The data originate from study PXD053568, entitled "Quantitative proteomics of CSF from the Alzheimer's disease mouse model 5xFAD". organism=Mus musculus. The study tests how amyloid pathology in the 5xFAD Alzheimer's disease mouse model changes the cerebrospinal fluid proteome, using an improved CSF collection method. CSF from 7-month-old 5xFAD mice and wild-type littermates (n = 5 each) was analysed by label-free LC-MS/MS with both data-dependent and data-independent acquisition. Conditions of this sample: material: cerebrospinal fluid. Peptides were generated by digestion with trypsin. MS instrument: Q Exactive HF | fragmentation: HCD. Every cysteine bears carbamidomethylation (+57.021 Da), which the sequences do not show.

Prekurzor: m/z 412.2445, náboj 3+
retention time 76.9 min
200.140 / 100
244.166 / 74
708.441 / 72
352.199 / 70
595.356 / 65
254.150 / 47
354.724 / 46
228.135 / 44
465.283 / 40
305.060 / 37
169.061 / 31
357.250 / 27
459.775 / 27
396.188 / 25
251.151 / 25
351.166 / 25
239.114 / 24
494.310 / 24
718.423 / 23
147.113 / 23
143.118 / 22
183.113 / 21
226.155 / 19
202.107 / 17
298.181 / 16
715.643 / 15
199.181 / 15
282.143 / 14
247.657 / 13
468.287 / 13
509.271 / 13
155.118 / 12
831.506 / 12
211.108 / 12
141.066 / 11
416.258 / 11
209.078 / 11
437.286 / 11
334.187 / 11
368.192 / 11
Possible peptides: {"EGINILTHLPK": "99%"}
PTMs: none
Calculated mass: 1233.7081 Da
Precursor mass error: +2.9 ppm
Explained intensity: 72%
Organism: Mus musculus
Residues whose order the peaks leave open: E1-I3, N4-I5
Labelled peaks:
147.11 → y1
169.06 → b2-18
200.14 → int(IN-28)
226.16 → y2-18
228.14 → int(IN)
239.11 → int(TH)
244.17 → y2
247.66 → y4^2
251.15 → int(HL)
282.14 → b3-18
298.18 → y5^2
334.19 → int(LTH-18)
352.20 → int(LTH)
354.72 → y6^2
357.25 → y3
396.19 → b4-18
459.78 → y8-17^2
465.28 → int(ILTH)
468.29 → y8^2
494.31 → y4
509.27 → b5-18
595.36 → y5
708.44 → y6